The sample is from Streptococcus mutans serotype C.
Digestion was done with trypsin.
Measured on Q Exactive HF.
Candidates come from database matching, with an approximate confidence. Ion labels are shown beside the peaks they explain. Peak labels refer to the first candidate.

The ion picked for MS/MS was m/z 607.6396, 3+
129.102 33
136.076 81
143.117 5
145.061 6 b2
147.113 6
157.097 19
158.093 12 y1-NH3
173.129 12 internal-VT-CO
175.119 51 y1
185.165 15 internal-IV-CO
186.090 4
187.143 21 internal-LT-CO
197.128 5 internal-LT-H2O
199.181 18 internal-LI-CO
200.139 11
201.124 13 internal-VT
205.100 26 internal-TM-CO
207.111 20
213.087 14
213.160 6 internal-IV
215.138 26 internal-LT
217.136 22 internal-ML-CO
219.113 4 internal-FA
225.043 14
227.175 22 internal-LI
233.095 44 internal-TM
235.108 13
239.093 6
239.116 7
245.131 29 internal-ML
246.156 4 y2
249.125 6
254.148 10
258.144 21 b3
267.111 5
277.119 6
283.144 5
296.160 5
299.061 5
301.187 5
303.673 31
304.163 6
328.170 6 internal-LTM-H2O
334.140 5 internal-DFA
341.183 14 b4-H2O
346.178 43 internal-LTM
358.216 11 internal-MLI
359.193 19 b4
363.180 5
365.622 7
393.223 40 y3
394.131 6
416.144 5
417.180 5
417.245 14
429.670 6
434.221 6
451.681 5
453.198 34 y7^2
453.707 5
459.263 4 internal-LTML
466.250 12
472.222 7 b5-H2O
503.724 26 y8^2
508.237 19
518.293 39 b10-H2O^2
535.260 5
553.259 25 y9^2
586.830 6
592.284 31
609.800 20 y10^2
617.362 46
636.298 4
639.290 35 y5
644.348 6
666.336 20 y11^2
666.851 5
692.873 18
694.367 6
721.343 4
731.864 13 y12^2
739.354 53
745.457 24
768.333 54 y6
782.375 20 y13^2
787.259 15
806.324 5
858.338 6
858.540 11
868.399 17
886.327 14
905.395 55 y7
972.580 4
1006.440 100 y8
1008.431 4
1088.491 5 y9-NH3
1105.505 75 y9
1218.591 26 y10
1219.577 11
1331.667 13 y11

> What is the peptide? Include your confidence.
SGLTMLIVTHEMDFAR
Reliability: 0.99

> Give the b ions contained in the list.
b2, b3 and b4.